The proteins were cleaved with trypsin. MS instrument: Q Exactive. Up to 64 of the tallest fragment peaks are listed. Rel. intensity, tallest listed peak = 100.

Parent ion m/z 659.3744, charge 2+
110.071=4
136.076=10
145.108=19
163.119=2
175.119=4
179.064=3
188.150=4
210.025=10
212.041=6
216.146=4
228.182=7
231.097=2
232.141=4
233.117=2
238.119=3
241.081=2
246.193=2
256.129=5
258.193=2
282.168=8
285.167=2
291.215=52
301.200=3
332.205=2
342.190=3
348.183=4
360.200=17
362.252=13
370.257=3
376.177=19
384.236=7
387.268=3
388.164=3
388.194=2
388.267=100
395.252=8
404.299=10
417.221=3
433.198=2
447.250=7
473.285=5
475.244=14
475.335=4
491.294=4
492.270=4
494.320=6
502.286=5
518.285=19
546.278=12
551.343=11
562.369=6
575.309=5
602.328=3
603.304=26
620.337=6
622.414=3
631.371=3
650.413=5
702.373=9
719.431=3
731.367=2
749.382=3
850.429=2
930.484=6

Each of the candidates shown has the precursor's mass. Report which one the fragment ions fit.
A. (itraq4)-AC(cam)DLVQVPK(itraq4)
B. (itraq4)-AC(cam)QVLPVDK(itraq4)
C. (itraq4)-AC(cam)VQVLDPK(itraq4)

Answer: C
Matched fragment ions of the b and y series: 5 for A, 4 for B and 8 for C.

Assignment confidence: confident
Fragment ions: y2 (388.267), y1 (291.215), b4 (603.304), b2 (376.177), cleaved tag (145.108), b3 (475.244), b5 (702.373), a3 (447.250), b7 (930.484), a4 (575.309), a1 (188.150), b1 (216.146), a2 (348.183), y2-H2O (370.257), internal-C(cam)VQ (388.164)